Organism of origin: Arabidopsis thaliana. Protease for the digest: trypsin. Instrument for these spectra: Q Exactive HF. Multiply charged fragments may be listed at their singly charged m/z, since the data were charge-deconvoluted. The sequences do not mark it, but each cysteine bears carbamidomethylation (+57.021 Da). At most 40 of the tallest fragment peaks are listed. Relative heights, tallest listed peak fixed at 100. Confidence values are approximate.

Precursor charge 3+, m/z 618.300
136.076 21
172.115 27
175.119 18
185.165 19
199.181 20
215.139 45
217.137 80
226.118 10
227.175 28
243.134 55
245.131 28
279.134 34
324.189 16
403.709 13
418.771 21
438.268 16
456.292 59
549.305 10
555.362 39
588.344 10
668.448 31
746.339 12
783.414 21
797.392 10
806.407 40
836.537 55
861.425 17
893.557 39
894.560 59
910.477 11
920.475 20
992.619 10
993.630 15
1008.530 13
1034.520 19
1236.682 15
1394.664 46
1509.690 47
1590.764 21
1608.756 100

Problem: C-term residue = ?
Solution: It is arginine (R).

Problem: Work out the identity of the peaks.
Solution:
1608.756,y13
217.137,a2
1509.690,y12
1394.664,y11
245.131,b2
783.414,y6
136.076,immonium Y
920.475,y7
1034.520,y8
175.119,y1
861.425,y14 2+
746.339,y12-H2O 2+

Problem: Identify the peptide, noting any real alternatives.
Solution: MLVDSCLNHYANLFR (confidence 99%)

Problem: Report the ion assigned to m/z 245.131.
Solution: The ion observed at m/z 245.131 is b2. It represents the first 2 residues (ML), charge 1+.

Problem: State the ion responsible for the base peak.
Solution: The peak at m/z 1608.756 comes from y13, that is, the last 13 residues (VDSCLNHYANLFR), charge 1+.